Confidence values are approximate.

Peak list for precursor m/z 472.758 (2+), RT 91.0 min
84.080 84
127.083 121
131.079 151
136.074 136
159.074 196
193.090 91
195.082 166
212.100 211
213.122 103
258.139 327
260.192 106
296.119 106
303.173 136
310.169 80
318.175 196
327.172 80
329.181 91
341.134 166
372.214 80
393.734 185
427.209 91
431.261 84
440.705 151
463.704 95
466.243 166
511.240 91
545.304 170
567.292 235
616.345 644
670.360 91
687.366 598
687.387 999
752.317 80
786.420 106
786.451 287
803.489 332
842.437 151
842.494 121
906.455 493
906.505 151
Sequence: SAVAANIGNK
Match probability: 99%
Formula: C39H69N13O14 | Calculated mass: 943.5087 Da | Matched intensity: 40% | Bonds covered: 6 of 9 | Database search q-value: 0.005 | Measured neutral mass: 943.501 Da | Cleavage: one end was not made by the enzyme | Order not shown by the fragments: S1-A2, G8-K10
Explained peaks:
84.080  immonium K-NH3
131.079  a2
159.074  b2
318.175  y3
329.181  b4
393.734  y8^2
431.261  y4
545.304  y5
616.345  y6
670.360  y7-NH3
687.387  y7
786.451  y8

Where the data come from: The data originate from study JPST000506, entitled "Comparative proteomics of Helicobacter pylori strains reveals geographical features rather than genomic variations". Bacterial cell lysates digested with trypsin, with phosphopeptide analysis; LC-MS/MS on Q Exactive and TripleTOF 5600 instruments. The sample: organism: Helicobacter pylori. Digestion: trypsin.